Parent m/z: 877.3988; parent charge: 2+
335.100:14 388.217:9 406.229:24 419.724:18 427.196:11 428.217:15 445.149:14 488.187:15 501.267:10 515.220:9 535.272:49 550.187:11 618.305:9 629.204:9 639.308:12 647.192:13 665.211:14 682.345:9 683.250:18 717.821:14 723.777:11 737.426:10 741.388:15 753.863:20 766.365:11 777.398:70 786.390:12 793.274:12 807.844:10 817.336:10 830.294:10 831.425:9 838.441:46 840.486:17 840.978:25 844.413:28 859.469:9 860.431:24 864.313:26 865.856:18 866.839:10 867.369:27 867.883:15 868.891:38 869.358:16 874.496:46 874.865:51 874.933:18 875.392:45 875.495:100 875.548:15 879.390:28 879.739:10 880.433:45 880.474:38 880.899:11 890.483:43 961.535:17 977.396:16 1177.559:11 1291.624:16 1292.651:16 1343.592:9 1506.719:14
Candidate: C(cam)SSQSDQAIEIETASK, confident, 99%
Mods: carbamidomethylation on C1
Molecular formula: C69H116N20O31S
Calculated mass: 1752.7836 Da
Precursor mass error: -0.3 ppm
Share of listed intensity explained: 29%
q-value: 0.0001
Residues the ladder does not order: C1-S2, E10-I11, T13-K16
Annotated peaks: b3 (335.100), y4-H2O (388.217), y4 (406.229), b4-H2O (445.149), y5 (535.272), b5 (550.187), b6 (665.211), y14++ (753.863), y7 (777.398), b7 (793.274), b8 (864.313), parent-NH3++ (868.891), y8 (890.483), b9 (977.396), y12 (1291.624), y14 (1506.719)

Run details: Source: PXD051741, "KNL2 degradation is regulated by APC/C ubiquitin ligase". In terms of species, the sample is from Arabidopsis thaliana. Experimental condition: extract: IgG bead affinity purification, in-gel tryptic digest. Proteins were proteolysed with trypsin. Run on maXis.